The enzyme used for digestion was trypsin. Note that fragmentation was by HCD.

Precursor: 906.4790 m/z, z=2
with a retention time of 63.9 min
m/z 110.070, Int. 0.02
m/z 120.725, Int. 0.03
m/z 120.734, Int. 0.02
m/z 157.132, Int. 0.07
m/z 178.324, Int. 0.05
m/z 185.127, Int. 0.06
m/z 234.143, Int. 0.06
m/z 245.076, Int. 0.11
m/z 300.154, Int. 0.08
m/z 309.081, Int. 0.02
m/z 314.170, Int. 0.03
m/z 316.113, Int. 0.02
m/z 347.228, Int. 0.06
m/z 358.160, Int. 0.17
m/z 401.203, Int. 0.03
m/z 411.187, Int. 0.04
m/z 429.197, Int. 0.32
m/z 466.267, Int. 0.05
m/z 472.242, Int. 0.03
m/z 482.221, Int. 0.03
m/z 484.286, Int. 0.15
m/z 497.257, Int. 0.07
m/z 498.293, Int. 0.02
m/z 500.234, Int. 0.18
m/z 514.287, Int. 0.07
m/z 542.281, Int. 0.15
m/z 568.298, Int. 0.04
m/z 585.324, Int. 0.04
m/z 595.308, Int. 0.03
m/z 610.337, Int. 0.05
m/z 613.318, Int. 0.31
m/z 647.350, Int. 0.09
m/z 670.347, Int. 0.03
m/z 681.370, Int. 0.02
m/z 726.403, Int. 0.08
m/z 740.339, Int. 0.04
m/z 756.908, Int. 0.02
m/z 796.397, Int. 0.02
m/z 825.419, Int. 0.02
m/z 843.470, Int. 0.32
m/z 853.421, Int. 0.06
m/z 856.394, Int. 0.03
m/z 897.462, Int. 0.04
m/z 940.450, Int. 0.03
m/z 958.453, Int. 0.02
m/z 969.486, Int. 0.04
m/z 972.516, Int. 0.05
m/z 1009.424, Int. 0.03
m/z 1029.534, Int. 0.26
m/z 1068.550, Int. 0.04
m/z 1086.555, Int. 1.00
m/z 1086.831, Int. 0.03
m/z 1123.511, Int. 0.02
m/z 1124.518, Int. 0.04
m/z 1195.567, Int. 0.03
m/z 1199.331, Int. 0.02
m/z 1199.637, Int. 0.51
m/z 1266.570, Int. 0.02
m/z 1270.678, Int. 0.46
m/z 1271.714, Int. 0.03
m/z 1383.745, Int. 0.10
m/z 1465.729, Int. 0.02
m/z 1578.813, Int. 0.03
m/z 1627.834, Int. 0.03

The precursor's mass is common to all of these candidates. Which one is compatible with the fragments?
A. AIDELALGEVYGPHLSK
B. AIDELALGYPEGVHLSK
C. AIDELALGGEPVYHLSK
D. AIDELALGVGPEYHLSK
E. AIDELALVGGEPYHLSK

The answer is C. How many b and y ions match? 18 for A, 18 for B, 21 for C, 19 for D and 19 for E.

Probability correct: 0.99
Matched peaks: y10 at 1086.555 | y11 at 1199.637 | y12 at 1270.678 | b4 at 429.197 | y7 at 843.470 | b6 at 613.318 | y9 at 1029.534 | IDE internal at 358.160 | b5 at 542.281 | y4 at 484.286 | DE internal at 245.076 | y5 at 647.350 | b7 at 726.403 | b3 at 300.154 | a5 at 514.287 | a2 at 157.132 | b2 at 185.127 | y3 at 347.228 | y2 at 234.143 | y8 at 972.516 | PVYHL internal at 610.337 | b10 at 969.486 | a6 at 585.324 | b4-H2O at 411.187 | y10-H2O at 1068.550 | b6-H2O at 595.308 | y15 at 1627.834 | b15 at 1578.813 | ELA internal at 314.170 | a4 at 401.203 | imm. H at 110.070 | b14 at 1465.729 | y14++ at 756.908